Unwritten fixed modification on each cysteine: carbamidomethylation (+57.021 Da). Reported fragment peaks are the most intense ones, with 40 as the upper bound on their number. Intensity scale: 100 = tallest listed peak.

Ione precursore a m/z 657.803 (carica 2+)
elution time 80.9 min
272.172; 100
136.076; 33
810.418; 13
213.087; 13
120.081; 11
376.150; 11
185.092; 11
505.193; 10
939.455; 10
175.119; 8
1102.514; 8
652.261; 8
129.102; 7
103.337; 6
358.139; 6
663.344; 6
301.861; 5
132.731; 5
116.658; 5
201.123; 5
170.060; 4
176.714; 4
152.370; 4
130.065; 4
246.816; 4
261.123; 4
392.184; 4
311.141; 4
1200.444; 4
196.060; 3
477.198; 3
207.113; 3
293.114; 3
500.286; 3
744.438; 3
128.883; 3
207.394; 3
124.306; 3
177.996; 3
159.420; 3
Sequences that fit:
1. DPYEFYIDPR	0.99
Formula: C62H83N13O19
Calculated monoisotopic mass: 1313.5928 Da
Intensity explained: 77%
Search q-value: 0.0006
Neutral mass: 1313.591 Da
Termini: one end was not made by the enzyme
Stretches of unproven order: D1-P2, I7-D8
Assigned peaks: 120.081 imm. F, 136.076 imm. Y, 175.119 y1, 185.092 a2, 213.087 b2, 261.123 PY internal, 272.172 y2, 293.114 YE internal, 311.141 FY internal, 358.139 b3-H2O, 376.150 b3, 392.184 YID internal, 477.198 a4, 500.286 y4, 505.193 b4, 652.261 b5, 663.344 y5, 810.418 y6, 939.455 y7, 1102.514 y8

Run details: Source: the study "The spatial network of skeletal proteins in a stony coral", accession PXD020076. The sample originates from Stylophora pistillata. Conditions of this sample: material: skeleton (cleaned skeletal powder); treatment: BS3 cross-linking; extract: EDTA-soluble skeletal organic matrix. The protease here was trypsin. Acquired on Q Exactive HF.